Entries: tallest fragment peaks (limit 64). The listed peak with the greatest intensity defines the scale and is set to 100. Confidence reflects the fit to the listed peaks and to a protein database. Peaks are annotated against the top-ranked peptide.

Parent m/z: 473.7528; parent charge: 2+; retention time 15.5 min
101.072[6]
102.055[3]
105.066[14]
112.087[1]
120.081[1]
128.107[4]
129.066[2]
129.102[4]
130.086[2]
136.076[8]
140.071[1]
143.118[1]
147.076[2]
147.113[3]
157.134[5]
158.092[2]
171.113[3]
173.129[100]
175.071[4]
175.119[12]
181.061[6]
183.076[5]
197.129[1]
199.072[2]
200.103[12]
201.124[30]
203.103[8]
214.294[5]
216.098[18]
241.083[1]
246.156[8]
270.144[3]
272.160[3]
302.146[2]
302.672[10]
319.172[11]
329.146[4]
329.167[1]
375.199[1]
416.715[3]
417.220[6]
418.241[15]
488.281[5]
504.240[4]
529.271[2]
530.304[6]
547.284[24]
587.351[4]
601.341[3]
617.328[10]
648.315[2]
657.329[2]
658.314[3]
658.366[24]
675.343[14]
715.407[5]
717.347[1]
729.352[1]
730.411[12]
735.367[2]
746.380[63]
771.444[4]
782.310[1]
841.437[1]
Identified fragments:
175.119,y1 +R
319.172,y3 +GS
418.241,y4 +V
547.284,y5 +E
675.343,y6 +Q
746.380,y7 +A
201.124,b2 +SI
272.160,b3 +A
158.092,y1-17
302.146,y3-17
657.329,y6-18
658.314,y6-17
329.167,y6-18(2+)
729.352,y7-17
173.129,a2
200.103,internal AQ
329.146,internal AQE
101.072,imm. Q
102.055,imm. E
112.087,imm. R-17
Ranking:
#1 SIAQEVGSR (99%)
Formula: C38H67N13O15
Monoisotopic mass: 945.4880 Da
Precursor error: +3.3 ppm
Share of listed intensity explained: 59%
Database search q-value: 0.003
Neutral mass: 945.491 Da
Order not fixed by the main ion series: S1-I2, G7-S8

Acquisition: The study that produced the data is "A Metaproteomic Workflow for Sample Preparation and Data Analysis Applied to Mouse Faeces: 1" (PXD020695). Faecal microbial cells extracted in phosphate/Tween buffer, SDS lysis with bead beating, acetone/methanol precipitation, LysC/trypsin digestion, C18 StageTips; EASY-nLC 1200 with 20 cm C18 column, 113 min gradient, Q Exactive HF top-12 DDA with HCD. Sample details: organism: mouse gut metagenome; material: faeces. Protease used: trypsin. Acquired on Q Exactive HF with HCD.